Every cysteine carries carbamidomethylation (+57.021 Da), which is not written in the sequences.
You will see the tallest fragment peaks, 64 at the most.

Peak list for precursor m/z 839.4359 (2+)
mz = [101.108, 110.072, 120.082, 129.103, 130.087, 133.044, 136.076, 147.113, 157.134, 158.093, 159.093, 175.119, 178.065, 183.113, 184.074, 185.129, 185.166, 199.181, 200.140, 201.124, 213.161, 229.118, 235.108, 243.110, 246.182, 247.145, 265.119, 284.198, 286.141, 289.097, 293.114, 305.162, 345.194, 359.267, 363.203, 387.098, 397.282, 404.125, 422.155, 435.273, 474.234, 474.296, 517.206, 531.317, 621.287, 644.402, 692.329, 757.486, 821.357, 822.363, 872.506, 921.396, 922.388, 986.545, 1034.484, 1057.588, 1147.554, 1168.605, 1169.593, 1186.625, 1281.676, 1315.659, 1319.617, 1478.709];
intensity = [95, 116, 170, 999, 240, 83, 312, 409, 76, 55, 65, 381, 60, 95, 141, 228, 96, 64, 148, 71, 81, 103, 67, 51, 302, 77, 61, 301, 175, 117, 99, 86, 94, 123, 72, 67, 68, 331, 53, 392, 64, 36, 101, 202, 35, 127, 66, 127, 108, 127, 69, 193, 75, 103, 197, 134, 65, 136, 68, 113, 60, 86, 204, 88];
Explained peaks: 147.11 y1 +K | 246.18 y2 +V | 359.27 y3 +I | 474.30 y4 +D | 531.32 y5 +G | 644.40 y6 +L | 757.49 y7 +L | 872.51 y8 +D | 986.55 y9 +N | 1057.59 y10 +A | 1186.63 y11 +E | 1315.66 y12 +E | 1478.71 y13 +Y | 200.14 b2 +KA | 363.20 b3 +Y | 621.29 b5 +EE | 692.33 b6 +A | 921.40 b8 +ND | 1034.48 b9 +L | 1147.55 b10 +L | 1319.62 b12 +GD | 129.10 y1-18 | 130.09 y1-17 | 1168.61 y11-18 | 1169.59 y11-17 | 183.11 b2-17 | 345.19 b3-18 | 474.23 b4-18 | 101.11 a1 | 185.17 IV-28 internal | 201.12 DL-28 internal | 213.16 IV internal | 229.12 DL internal | 235.11 AY internal | 265.12 YE-28 internal | 284.20 LLG internal | 286.14 LGD internal | 293.11 YE internal | 422.16 YEE internal | 136.08 imm Y
Top candidate: KAYEEANDLLGDIVK - almost certain, 99%
Chemical formula: C74H120N18O26; Error: -2.9 ppm; Cleavages seen: 13 of 14; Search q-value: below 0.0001; From protein: Pyruvate carboxylase (suc, Q7SHV6); Precursor neutral mass: 1676.857 Da; Order not shown by the fragments: K1-A2

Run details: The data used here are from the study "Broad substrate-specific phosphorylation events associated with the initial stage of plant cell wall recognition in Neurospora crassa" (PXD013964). The specimen is from Neurospora crassa. For digestion, trypsin was used. Note that the instrument was Q Exactive.